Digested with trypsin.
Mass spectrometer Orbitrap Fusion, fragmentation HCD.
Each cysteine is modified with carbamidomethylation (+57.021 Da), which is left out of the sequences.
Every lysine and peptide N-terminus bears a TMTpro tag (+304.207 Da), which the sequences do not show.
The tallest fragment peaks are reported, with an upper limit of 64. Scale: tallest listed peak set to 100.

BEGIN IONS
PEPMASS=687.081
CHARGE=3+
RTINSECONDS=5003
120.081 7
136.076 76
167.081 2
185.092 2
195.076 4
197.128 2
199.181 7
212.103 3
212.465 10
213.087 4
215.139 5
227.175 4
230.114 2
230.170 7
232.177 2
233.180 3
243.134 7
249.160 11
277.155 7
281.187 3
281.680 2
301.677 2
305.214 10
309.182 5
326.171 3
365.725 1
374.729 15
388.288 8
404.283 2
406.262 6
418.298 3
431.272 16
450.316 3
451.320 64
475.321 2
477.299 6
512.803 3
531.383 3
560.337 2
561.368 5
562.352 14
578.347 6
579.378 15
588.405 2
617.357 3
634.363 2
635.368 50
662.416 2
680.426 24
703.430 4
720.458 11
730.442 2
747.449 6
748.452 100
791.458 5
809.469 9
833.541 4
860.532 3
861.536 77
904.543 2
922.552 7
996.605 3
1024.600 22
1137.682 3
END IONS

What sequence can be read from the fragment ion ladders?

The precursor appears at m/z 687.081 with charge 3+; its neutral mass is 2058.221 Da.

y ions: C-terminus first, starting mass water plus a proton (19.018):
y1 451.320: +432.302 = K(+304.21)
y2 579.378: +128.058 = Q
y3 680.426: +101.048 = T
y4 809.469: +129.043 = E
y5 922.552: +113.083 = L/I
From the last y ion up to MH+: 1136.68 = a stretch that the mass alone does not identify

Series: b; read from: N-terminus; start: a proton (1.007):
b1 406.262: +405.255 = T with the terminal +304.21
b2 477.299: +71.037 = A
b3 578.347: +101.048 = T
b4 635.368: +57.021 = G
b5 748.452: +113.084 = L/I
b6 861.536: +113.084 = L/I
b7 1024.600: +163.064 = Y
b8 1137.682: +113.082 = L/I

The matched peptide reads TATGLLYIIETQK and has a calculated mass of 2058.222 Da. The mass differences alone cannot distinguish L from I.

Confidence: 99%
Fragment matches: 136.08 (immonium Y), 199.18 (int. LL-CO), 212.10 (int. TQ-H2O), 215.14 (int. IE-CO), 227.18 (int. LL), 230.11 (int. TQ), 243.13 (int. IE), 249.16 (int. LY-CO), 277.16 (int. LY), 281.68 (y(2)-NH3^2), 305.21 (intact tag), 406.26 (b(1)), 451.32 (y(1)), 477.30 (b(2)), 560.34 (b(3)-H2O), 561.37 (y(2)-H2O), 562.35 (y(2)-NH3), 578.35 (b(3)), 579.38 (y(2)), 617.36 (b(4)-H2O), 635.37 (b(4)), 662.42 (y(3)-H2O), 680.43 (y(3)), 720.46 (a(5)), 730.44 (b(5)-H2O), 748.45 (b(5)), 791.46 (y(4)-H2O), 809.47 (y(4)), 833.54 (a(6)), 861.54 (b(6)), 904.54 (y(5)-H2O), 922.55 (y(5)), 996.61 (a(7)), 1024.60 (b(7)), 1137.68 (b(8))